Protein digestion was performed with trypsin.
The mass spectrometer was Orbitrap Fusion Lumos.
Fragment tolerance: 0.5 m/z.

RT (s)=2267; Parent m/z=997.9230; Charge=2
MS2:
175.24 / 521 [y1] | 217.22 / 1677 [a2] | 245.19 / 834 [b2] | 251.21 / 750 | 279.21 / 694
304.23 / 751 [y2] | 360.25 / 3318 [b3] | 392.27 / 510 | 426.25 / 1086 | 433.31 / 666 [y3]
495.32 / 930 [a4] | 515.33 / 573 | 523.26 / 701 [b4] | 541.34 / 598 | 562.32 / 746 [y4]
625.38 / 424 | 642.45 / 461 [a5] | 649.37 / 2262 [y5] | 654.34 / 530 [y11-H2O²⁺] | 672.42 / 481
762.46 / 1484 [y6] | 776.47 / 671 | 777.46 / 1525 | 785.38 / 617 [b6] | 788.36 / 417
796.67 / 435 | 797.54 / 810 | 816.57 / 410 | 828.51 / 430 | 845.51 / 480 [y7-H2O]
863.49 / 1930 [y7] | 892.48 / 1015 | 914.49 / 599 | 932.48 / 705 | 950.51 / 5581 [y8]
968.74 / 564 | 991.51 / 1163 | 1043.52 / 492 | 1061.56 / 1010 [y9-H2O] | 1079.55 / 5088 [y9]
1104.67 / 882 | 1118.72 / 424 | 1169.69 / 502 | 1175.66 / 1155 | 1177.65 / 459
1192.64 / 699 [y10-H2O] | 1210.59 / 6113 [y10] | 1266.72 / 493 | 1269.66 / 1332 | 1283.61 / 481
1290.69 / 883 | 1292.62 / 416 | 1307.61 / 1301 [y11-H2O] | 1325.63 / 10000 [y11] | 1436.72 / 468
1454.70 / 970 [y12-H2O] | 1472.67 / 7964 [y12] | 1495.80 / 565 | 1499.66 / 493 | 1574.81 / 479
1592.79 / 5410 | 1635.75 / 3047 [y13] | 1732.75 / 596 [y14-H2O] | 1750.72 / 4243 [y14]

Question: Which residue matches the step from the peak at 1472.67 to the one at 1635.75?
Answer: A gap of 163.08 fits tyrosine (Y), residue mass 163.06.

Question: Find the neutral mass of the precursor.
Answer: (m/z − 1.00728) × 2 = 1993.831 Da.

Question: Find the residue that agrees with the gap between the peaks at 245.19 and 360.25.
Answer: The step is 115.06; aspartate (D) has residue mass 115.03 and matches it.

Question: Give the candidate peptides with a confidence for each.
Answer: {"MLDYFDMESTLSEEER": "high, 99%"}

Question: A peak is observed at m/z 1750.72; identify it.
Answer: The peak at m/z 1750.72 comes from y14, that is, the last 14 residues (DYFDMESTLSEEER), charge 1+.

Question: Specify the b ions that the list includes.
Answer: b2, b3, b4 and b6.

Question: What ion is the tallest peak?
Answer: m/z 1325.63 = y11; the last 11 residues (DMESTLSEEER), charge 1+.

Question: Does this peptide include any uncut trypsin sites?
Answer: No site was missed.